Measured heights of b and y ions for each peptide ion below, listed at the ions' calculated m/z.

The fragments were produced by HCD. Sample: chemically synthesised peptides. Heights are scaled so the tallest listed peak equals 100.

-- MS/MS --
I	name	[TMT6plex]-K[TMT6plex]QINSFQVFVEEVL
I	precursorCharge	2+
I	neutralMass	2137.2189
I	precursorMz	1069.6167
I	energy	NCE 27
#M/Z|Abundance (%)|ion
231.170|1.0|y2
489.255|1.0|y4
587.428|3.0|b1
588.324|1.0|y5
652.890|19.0|b7^2
702.424|39.0|b8^2
715.487|2.0|b2
735.392|2.0|y6
775.958|53.0|b9^2
825.493|54.0|b10^2
828.571|3.0|b3
890.014|45.0|b11^2
942.614|2.0|b4
954.535|100.0|b12^2
1004.069|52.0|b13^2
1029.646|2.0|b5
1176.714|4.0|b6
1304.773|4.0|b7
1403.841|5.0|b8
1550.910|2.0|b9

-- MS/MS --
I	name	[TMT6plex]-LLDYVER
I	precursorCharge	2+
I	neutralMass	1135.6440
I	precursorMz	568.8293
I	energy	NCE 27
#M/Z|Abundance (%)|ion
175.119|63.0|y1
304.162|2.0|y2
343.254|16.0|b1
456.338|6.0|b2
566.293|99.0|y4
571.365|100.0|b3
681.320|4.0|y5
734.429|16.0|b4
794.404|11.0|y6
833.497|18.0|b5
962.540|27.0|b6

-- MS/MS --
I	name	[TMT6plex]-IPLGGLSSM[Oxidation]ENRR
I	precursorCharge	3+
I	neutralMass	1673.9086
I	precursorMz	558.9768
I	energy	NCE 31
#M/Z|Abundance (%)|ion
166.114|2.0|y2^2
175.119|17.0|y1
223.135|29.0|y3^2
287.656|4.0|y4^2
331.220|1.0|y2
343.254|71.0|b1
404.690|2.0|y6^2
445.263|2.0|y3
448.206|2.0|y7^2
533.259|1.0|y9^2
553.391|4.0|b3
561.770|3.0|y10^2
574.306|2.0|y4
610.413|6.0|b4
618.312|1.0|y11^2
666.838|100.0|y12^2
667.434|38.0|b5
750.906|12.0|b12^2
780.518|15.0|b6
867.550|6.0|b7
895.405|2.0|y7
954.582|2.0|b8
1230.660|4.0|b10

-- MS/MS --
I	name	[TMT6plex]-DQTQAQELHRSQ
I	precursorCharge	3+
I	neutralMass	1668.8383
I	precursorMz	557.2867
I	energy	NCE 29
#M/Z|Abundance (%)|ion
147.076|24.0|y1
234.108|9.0|y2
264.138|24.0|y4^2
320.680|25.0|y5^2
345.197|9.0|b1
385.201|9.0|y6^2
390.210|40.0|y3
449.230|19.0|y7^2
473.256|29.0|b2
484.749|32.0|y8^2
527.268|100.0|y4
548.778|7.0|y9^2
574.303|47.0|b3
640.353|62.0|y5
640.825|21.0|b9^2
702.362|72.0|b4
718.876|20.0|b10^2
762.392|9.0|b11^2
769.395|79.0|y6
773.399|56.0|b5
897.454|38.0|y7
901.458|13.0|b6
968.491|29.0|y8
1030.500|23.0|b7
1143.584|11.0|b8

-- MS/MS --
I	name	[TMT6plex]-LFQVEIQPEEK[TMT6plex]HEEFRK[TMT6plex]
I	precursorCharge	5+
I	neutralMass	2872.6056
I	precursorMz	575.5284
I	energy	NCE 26
#M/Z|Abundance (%)|ion
266.692|2.0|y2^2
340.226|57.0|y3^2
343.254|55.0|b1
358.868|2.0|y6^3
376.276|17.0|y1
404.748|26.0|y4^2
469.269|9.0|y5^2
477.954|35.0|y7^3
490.323|100.0|b2
520.968|42.0|y8^3
537.798|18.0|y6^2
563.982|36.0|y9^3

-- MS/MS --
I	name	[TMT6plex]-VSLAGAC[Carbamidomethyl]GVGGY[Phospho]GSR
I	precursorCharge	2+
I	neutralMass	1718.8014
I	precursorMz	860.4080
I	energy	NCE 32
#M/Z|Abundance (%)|ion
175.119|33.0|y1
262.151|7.0|y2
319.172|11.0|y3
329.239|100.0|b1
416.271|56.0|b2
529.355|58.0|b3
562.202|3.0|y4
600.392|55.0|b4
619.224|8.0|y5
657.413|22.0|b5
676.245|38.0|y6
728.450|28.0|b6
775.313|10.0|y7
832.335|22.0|y8
888.481|18.0|b7
945.503|18.0|b8
992.366|12.0|y9
1044.571|30.0|b9
1063.403|10.0|y10
1101.592|8.0|b10
1120.424|40.0|y11
1158.614|5.0|b11
1191.461|32.0|y12
1304.545|13.0|y13
1391.577|48.0|y14
1401.644|4.0|b12
1458.665|4.0|b13

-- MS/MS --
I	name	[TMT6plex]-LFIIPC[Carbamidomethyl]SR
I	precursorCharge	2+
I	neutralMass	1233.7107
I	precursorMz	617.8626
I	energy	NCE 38
#M/Z|Abundance (%)|ion
175.119|34.0|y1
262.151|12.0|y2
343.254|65.0|b1
422.182|2.0|y3
490.323|64.0|b2
519.234|51.0|y4
603.407|100.0|b3
632.318|25.0|y5
716.491|72.0|b4
745.403|29.0|y6
892.471|57.0|y7
973.574|2.0|b6